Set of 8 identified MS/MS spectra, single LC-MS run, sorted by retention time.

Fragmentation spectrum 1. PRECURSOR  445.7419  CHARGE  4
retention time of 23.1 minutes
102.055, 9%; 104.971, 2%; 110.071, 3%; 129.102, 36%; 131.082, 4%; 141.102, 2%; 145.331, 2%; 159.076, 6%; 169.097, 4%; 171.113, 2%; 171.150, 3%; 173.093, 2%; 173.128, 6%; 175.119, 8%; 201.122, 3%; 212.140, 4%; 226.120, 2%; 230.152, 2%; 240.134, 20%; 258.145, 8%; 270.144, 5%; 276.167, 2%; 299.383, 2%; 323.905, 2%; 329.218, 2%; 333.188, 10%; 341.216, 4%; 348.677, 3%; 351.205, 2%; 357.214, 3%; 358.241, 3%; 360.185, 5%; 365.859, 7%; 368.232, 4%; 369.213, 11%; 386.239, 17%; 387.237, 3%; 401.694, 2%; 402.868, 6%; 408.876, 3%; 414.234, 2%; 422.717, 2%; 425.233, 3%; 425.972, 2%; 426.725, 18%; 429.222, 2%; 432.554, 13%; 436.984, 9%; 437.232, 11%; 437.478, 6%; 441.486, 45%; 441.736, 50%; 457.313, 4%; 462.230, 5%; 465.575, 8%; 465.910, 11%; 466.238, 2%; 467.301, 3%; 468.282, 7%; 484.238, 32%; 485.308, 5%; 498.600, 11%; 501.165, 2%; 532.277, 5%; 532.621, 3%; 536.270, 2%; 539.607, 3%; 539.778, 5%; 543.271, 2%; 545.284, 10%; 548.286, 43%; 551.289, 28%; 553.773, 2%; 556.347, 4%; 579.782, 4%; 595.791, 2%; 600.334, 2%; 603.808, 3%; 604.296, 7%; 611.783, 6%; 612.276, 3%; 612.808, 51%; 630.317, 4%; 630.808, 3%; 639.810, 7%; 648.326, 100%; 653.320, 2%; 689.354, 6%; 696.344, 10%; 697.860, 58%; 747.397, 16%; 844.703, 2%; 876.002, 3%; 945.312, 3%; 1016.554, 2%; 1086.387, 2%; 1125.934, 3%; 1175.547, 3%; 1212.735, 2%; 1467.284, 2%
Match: KGTVVAEKDRPHEGTR [firm]
Marked peaks: immonium E (102.055); immonium H (110.071); int(GT-CO) (131.082); int(GT) (159.076); b2-NH3+ (169.097); int(VA) (171.113); int(TV-CO) (173.128); y1+ (175.119); int(TV) (201.122); int(EK-H2O) (240.134); int(EK) (258.145); b3-NH3+ (270.144); y2+ (276.167); y3+ (333.188); y6++ (348.677); int(GTVV) (357.214); y9+++ (365.859); b4-H2O+ (368.232); b4-NH3+ (369.213); b4+ (386.239); y10+++ (408.876); y7++ (426.725); y11+++ (432.554); prec-NH3++++ (441.486); prec-NH3++++ isotope (441.736); a5+ (457.313); y4+ (462.230); y12+++ (465.575); y12+++ isotope (465.910); b5-H2O+ (467.301); b5-NH3+ (468.282); y8++ (484.238); b5+ (485.308); y13+++ (498.600); y14+++ (532.277); y9-NH3++ (539.778); y9++ (548.286); y15+++ (551.289); b6+ (556.347); y10-H2O++ (603.808); y10-NH3++ (604.296); y10++ (612.808); y11-NH3++ (639.810); y11++ (648.326); y12-NH3++ (689.354); y6+ (696.344); y12++ (697.860); y13++ (747.397)

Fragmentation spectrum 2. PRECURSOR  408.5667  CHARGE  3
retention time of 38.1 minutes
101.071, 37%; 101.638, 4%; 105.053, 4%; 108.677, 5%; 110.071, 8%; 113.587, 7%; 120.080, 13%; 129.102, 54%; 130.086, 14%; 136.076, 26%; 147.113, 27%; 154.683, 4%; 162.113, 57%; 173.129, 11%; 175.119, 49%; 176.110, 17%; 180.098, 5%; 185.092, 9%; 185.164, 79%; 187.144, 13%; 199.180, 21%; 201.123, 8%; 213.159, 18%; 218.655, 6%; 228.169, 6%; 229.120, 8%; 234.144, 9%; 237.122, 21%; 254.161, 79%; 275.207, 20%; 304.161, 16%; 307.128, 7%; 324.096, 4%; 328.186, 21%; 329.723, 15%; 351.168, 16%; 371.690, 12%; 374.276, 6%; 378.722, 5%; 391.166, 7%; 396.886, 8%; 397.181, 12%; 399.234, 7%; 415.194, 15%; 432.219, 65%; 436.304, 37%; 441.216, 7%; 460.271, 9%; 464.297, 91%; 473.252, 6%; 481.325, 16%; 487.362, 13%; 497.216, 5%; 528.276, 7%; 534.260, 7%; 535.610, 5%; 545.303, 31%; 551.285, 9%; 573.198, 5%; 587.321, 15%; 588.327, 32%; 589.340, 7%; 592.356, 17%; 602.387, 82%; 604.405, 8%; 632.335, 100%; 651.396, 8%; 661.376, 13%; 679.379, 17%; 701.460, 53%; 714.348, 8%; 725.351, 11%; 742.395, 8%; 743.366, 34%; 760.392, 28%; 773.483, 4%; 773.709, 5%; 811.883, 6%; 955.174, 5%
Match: RPPLQSLQER [firm]
Marked peaks: immonium Q (101.071); y1+ (175.119); b3++ (176.110); b2+ (254.161); y2+ (304.161); y3-NH3+ (415.194); y3+ (432.219); a4+ (436.304); b4+ (464.297); y4-NH3+ (528.276); y4+ (545.303); b5+ (592.356); y5+ (632.335); b6-H2O+ (661.376); y6-NH3+ (743.366); y6+ (760.392)

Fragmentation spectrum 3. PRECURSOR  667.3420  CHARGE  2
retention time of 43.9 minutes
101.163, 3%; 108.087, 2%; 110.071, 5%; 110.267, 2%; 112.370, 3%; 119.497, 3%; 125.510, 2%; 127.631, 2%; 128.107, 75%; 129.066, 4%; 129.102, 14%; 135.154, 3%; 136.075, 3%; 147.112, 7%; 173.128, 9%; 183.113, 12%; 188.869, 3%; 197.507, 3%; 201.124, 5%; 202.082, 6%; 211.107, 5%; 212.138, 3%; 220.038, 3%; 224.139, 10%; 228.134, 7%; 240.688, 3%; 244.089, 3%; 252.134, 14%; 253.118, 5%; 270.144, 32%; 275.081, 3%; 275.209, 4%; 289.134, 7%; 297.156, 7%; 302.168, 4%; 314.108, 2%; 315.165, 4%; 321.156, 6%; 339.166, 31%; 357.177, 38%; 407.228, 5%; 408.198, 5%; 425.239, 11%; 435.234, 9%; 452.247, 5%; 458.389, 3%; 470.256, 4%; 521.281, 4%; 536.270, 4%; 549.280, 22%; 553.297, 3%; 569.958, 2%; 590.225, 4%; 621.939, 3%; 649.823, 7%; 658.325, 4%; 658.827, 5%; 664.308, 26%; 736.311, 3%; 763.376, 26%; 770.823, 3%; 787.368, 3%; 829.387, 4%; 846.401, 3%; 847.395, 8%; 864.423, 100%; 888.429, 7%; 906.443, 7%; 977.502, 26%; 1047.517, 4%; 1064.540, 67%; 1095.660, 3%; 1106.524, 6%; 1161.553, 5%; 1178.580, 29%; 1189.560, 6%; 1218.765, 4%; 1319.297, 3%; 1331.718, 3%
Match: [Acetyl]-INSITVDNC[Carbamidomethyl]KK [firm]
Marked peaks: a1+ (128.107); y1-H2O+ (129.102); y1+ (147.112); int(SI-CO) (173.128); int(SI-H2O) (183.113); int(SI) (201.124); int(NS) (202.082); b2-H2O+ (252.134); b2-NH3+ (253.118); b2+ (270.144); int(NC[Carbamidomethyl]) (275.081); y2+ (275.209); int(C[Carbamidomethyl]K) (289.134); int(NSI-H2O) (297.156); int(SIT) (302.168); int(NSI) (315.165); b3-H2O+ (339.166); b3+ (357.177); y3+ (435.234); b4-H2O+ (452.247); b4+ (470.256); y4+ (549.280); b5-H2O+ (553.297); prec-NH3++ (658.827); y5+ (664.308); y6+ (763.376); y7-NH3+ (847.395); y7+ (864.423); y8+ (977.502); y9-NH3+ (1047.517); y9+ (1064.540); y10-NH3+ (1161.553); y10+ (1178.580)

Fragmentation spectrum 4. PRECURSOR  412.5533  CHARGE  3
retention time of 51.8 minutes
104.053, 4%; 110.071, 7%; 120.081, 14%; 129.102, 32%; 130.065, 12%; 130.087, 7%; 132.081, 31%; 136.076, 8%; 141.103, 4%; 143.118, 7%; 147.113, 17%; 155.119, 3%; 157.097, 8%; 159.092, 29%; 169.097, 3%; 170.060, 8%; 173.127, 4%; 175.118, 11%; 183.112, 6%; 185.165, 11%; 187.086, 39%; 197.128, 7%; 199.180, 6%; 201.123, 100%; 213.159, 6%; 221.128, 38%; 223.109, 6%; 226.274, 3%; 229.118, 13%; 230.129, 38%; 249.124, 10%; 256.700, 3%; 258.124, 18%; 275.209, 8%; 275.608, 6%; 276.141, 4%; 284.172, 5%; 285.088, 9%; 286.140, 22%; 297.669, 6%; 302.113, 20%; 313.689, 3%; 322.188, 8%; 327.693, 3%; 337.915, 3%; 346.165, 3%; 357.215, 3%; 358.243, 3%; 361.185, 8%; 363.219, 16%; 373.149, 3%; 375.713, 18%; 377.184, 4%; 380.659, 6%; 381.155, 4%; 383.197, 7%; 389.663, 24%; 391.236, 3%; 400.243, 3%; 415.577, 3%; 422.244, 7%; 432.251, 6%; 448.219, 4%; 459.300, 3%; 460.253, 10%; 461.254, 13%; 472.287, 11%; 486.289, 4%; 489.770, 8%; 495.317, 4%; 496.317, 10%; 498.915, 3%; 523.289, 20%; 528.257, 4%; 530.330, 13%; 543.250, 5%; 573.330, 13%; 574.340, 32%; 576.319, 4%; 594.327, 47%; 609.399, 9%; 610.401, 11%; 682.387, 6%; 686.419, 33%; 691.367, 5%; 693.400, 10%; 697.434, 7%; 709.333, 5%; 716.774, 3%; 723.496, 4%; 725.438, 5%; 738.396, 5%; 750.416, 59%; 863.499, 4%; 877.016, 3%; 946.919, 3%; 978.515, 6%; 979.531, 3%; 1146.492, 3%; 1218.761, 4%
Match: AWDIGVATM[Oxidation]KK [firm]
Marked peaks: immonium M (104.053); y1-H2O+ (129.102); y1-NH3+ (130.087); y1+ (147.113); immonium W (159.092); a2+ (230.129); b2+ (258.124); y2+ (275.209); int(DIG) (286.140); y5++ (297.669); y3-CH4SO+ (358.243); b3+ (373.149); y7++ (375.713); int(TM[Oxidation]K) (377.184); y3+ (422.244); y8++ (432.251); int(ATM[Oxidation]K) (448.219); y9++ (489.770); y4+ (523.289); y5-CH4SO+ (530.330); b5+ (543.250); y5-H2O+ (576.319); y5+ (594.327); y7-CH4SO+ (686.419); y6+ (693.400); y7+ (750.416); y8+ (863.499); y9+ (978.515)

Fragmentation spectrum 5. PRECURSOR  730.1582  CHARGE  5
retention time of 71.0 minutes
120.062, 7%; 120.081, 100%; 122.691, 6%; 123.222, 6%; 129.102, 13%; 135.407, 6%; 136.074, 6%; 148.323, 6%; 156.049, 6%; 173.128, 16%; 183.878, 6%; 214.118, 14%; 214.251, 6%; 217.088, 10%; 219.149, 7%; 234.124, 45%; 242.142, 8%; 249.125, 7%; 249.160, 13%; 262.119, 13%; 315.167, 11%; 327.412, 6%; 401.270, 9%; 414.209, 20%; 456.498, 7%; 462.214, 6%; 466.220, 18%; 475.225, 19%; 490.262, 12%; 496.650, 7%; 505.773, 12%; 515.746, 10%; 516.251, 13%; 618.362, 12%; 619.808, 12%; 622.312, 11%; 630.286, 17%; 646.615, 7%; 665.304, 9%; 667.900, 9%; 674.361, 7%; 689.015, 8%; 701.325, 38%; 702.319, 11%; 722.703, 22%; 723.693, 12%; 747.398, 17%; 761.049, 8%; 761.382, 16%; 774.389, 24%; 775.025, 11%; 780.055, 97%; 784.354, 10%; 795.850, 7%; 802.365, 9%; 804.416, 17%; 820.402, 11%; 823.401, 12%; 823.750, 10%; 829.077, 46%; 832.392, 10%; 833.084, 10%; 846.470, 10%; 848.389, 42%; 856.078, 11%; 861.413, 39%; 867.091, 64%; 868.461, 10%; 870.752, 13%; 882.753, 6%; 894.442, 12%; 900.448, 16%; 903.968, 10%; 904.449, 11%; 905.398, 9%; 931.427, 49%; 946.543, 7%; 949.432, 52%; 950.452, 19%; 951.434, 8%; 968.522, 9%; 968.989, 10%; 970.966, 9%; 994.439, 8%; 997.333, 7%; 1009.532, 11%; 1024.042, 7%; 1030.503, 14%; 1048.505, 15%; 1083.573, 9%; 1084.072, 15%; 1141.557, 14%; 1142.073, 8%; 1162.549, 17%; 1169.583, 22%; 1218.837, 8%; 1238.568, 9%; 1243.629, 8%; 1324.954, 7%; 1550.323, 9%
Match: LYHSEAFTVNFGDTEEAKKQINDYVEKGTQGK [firm]
Marked peaks: immonium F (120.081); y1-H2O+ (129.102); immonium Y (136.074); int(VN) (214.118); int(NF-CO) (234.124); a2+ (249.160); int(NF) (262.119); y3-NH3+ (315.167); b3+ (414.209); b8-H2O++ (466.220); b8++ (475.225); y5+ (490.262); b9-H2O++ (515.746); y6+ (618.362); y11++ (619.808); b5+ (630.286); y18+++ (689.015); b6+ (701.325); y19+++ (722.703); y7+ (747.398); y20+++ (761.049); y20+++ isotope (761.382); y21+++ (780.055); y14++ (804.416); a7+ (820.402); y22+++ (829.077); y8+ (846.470); b7+ (848.389); y23+++ (867.091); y15++ (868.461); b8-H2O+ (931.427); b8+ (949.432); y17++ (968.522); y9+ (1009.532); y18-H2O++ (1024.042); b9-H2O+ (1030.503); b9+ (1048.505); y19++ (1083.573); y19++ isotope (1084.072); b10+ (1162.549); y21++ (1169.583)

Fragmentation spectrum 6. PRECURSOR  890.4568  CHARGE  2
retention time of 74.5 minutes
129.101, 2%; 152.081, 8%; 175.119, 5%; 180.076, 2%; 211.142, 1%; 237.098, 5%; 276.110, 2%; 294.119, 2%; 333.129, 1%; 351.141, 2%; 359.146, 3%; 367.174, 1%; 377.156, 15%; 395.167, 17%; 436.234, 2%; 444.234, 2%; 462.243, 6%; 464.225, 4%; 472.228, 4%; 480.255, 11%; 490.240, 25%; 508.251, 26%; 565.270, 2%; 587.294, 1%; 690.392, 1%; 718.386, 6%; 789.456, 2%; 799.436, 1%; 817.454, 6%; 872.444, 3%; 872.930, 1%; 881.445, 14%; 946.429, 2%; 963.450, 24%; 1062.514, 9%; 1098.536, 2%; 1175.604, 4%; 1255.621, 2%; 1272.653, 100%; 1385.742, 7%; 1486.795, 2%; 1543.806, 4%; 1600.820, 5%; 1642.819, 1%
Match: [Acetyl]-HGGTIPIVPTAEFQDR [firm]
Marked peaks: a1+ (152.081); y1+ (175.119); b1+ (180.076); int(IP) (211.142); b2+ (237.098); b3-H2O+ (276.110); b3+ (294.119); a4+ (367.174); b4-H2O+ (377.156); b4+ (395.167); a5+ (480.255); b5-H2O+ (490.240); b5+ (508.251); y4+ (565.270); b6-H2O+ (587.294); a7+ (690.392); b7+ (718.386); a8+ (789.456); b8-H2O+ (799.436); b8+ (817.454); prec-H2O++ (881.445); y8-NH3+ (946.429); y8+ (963.450); y9+ (1062.514); y10+ (1175.604); y11-NH3+ (1255.621); y11+ (1272.653); y12+ (1385.742); y13+ (1486.795); y14+ (1543.806); y15+ (1600.820)

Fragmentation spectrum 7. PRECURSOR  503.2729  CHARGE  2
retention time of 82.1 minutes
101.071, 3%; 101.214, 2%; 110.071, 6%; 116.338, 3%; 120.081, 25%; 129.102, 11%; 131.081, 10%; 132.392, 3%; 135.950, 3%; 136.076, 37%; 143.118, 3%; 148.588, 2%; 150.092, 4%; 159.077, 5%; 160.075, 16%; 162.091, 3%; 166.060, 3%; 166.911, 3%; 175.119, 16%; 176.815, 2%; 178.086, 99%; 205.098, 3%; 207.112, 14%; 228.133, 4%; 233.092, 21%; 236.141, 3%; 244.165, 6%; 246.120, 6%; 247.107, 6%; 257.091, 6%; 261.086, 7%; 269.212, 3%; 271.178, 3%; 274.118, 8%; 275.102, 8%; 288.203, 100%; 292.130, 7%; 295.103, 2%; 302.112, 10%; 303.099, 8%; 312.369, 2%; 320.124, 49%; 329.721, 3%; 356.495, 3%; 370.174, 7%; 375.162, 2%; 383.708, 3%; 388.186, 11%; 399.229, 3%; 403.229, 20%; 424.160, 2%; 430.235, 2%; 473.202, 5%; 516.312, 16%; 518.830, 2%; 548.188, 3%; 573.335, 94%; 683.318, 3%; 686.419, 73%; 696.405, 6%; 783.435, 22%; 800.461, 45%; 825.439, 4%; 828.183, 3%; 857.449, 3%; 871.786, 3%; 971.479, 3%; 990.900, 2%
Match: [Acetyl]-YNLGLDLR [firm]
Marked peaks: immonium Y (136.076); y1+ (175.119); a1+ (178.086); int(NL) (228.133); y2-NH3+ (271.178); y2+ (288.203); a2+ (292.130); b2-H2O+ (302.112); b2-NH3+ (303.099); b2+ (320.124); y3+ (403.229); b4-NH3+ (473.202); y4+ (516.312); y5+ (573.335); y6+ (686.419); y7-NH3+ (783.435); y7+ (800.461)

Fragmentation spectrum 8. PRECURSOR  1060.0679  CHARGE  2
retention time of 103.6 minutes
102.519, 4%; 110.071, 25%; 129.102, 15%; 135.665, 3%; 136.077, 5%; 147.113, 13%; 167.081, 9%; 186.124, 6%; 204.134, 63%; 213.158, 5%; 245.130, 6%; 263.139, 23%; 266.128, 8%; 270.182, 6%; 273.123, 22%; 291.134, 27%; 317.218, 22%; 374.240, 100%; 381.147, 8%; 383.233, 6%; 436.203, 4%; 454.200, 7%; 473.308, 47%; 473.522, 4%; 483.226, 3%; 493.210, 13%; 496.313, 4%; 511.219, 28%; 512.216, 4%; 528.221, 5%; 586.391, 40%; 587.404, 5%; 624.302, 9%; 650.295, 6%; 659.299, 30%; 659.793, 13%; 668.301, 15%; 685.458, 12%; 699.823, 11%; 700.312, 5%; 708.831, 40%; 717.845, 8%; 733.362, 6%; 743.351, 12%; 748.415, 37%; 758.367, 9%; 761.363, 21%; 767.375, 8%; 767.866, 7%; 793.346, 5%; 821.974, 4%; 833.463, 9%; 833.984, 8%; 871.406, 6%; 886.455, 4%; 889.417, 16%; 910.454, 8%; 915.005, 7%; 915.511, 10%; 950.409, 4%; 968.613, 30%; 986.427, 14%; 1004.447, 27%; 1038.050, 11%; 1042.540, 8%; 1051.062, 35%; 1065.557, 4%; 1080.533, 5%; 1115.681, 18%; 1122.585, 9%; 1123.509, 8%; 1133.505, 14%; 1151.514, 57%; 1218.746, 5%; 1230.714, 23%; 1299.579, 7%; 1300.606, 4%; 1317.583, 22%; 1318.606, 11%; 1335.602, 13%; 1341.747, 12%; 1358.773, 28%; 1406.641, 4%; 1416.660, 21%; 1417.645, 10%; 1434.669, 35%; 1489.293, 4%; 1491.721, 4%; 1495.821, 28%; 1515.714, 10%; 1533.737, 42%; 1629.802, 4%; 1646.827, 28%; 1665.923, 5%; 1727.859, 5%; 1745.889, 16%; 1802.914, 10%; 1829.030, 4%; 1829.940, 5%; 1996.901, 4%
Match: [Acetyl]-TFYGLHQDFPSVVLVGLGK [firm]
Marked peaks: immonium H (110.071); y1-H2O+ (129.102); immonium Y (136.077); y1+ (147.113); y2-H2O+ (186.124); y2+ (204.134); int(VL) (213.158); int(FP) (245.130); a2+ (263.139); int(LVG) (270.182); b2-H2O+ (273.123); b2+ (291.134); y3+ (317.218); y4+ (374.240); b3+ (454.200); y5+ (473.308); a4+ (483.226); b4-H2O+ (493.210); int(PSVVL) (496.313); b4+ (511.219); int(HQDF) (528.221); y6+ (586.391); b5+ (624.302); b11-H2O++ (659.299); b11-NH3++ (659.793); b11++ (668.301); y7+ (685.458); b12-H2O++ (708.831); b12++ (717.845); a6+ (733.362); b6-H2O+ (743.351); y14++ (748.415); b13-H2O++ (758.367); b6+ (761.363); b13++ (767.375); y16++ (833.463); b7-H2O+ (871.406); b7+ (889.417); y17++ (915.005); y17++ isotope (915.511); y10+ (968.613); b8-H2O+ (986.427); b8+ (1004.447); prec-H2O++ (1051.062); y11+ (1115.681); b9-H2O+ (1133.505); b9+ (1151.514); y12+ (1230.714); b11-H2O+ (1317.583); b11+ (1335.602); y13-NH3+ (1341.747); y13+ (1358.773); b12-H2O+ (1416.660); b12-NH3+ (1417.645); b12+ (1434.669); y14+ (1495.821); b13-H2O+ (1515.714); b13+ (1533.737); b14-NH3+ (1629.802); b14+ (1646.827); y16+ (1665.923); b15-H2O+ (1727.859); b15+ (1745.889); b16+ (1802.914)

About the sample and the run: Sample organism: Homo sapiens. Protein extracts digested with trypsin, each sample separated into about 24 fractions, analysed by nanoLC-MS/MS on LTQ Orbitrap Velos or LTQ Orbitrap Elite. Protease for the digest: trypsin. Fragment ions were generated by HCD.